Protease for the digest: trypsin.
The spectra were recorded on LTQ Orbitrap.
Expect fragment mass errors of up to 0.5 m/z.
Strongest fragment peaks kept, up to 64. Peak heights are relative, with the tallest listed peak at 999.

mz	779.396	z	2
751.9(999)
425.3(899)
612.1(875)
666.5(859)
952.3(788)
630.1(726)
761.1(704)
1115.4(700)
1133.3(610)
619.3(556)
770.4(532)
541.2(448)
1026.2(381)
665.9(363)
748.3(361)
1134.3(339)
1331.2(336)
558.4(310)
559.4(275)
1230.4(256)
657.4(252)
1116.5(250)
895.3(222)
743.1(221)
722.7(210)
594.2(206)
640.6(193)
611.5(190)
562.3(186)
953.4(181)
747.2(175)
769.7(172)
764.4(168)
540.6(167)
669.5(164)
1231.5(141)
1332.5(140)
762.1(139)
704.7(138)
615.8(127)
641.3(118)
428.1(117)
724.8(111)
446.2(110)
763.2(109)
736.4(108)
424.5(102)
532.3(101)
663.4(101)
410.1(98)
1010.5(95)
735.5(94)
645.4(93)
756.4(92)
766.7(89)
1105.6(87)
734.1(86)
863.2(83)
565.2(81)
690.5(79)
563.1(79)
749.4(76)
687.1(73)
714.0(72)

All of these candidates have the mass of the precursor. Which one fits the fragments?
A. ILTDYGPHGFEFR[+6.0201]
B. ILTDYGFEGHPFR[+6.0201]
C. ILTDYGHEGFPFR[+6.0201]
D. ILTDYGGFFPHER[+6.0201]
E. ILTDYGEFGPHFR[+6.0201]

(B)

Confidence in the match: 0.99
Assigned peaks: y4 (562.3), y5 (619.3), y6 (748.3), y7 (895.3), y8 (952.3), y9 (1115.4), y9^2 (558.4), y11^2 (666.5), y12^2 (722.7), b10 (1133.3), y12-H2O^2 (714.0), y10^2 or b11^2 (615.8), y10 or b11 (1230.4), prec-H2O^2 (770.4), y4 isotope (563.1), y6 isotope (749.4), y8 isotope (953.4), y9 isotope (1116.5), b10 isotope (1134.3)